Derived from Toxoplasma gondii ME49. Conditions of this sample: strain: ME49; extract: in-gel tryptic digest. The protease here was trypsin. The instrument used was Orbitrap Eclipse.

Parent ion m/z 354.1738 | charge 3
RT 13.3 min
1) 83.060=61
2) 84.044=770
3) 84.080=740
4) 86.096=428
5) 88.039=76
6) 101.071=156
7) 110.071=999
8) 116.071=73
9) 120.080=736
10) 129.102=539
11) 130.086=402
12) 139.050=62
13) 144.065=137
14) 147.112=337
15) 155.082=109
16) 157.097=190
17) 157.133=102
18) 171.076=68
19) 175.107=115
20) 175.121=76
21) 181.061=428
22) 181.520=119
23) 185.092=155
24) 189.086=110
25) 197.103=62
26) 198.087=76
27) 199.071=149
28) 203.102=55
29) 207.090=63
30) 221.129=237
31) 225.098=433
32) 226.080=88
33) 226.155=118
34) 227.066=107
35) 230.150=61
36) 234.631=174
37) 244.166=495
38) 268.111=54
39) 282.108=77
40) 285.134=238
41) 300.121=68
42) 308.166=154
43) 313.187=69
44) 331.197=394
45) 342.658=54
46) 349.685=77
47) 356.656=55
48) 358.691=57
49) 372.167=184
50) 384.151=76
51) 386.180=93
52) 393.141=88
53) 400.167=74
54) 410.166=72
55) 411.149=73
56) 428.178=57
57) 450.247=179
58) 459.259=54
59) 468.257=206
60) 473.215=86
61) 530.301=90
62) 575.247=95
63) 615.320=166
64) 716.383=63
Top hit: QDTTFHSPK 99%
Modifications: none
Monoisotopic mass: 1059.4985 Da
Explained intensity: 75%
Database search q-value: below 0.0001
Source protein: Rhoptry metalloprotease toxolysin TLN1 (TLN1, S8G9G0)
Organism: Toxoplasma gondii
Precursor neutral mass: 1059.500 Da
Interpreted peaks: 84.044 [imm Q-NH3], 84.080 [imm K-NH3], 88.039 [imm D], 101.071 [a1], 110.071 [imm H], 120.080 [imm F], 129.102 [y1-H2O], 130.086 [y1-NH3], 147.112 [y1], 157.097 [y3-H2O^2], 175.107 [internal TT-CO], 185.092 [internal SP], 197.103 [internal HS-CO], 203.102 [internal TT], 225.098 [internal HS], 226.080 [b2-H2O], 226.155 [y2-H2O], 227.066 [b2-NH3], 234.631 [y4^2], 244.166 [y2], 285.134 [internal FH], 308.166 [y5^2], 313.187 [y3-H2O], 331.197 [y3], 349.685 [y6-H2O^2], 356.656 [b6-H2O^2], 358.691 [y6^2], 372.167 [internal FHS], 386.180 [internal TFH], 400.167 [b7-H2O^2], 428.178 [b4-H2O], 450.247 [y4-H2O], 468.257 [y4], 473.215 [internal TFHS], 575.247 [b5-H2O], 615.320 [y5], 716.383 [y6]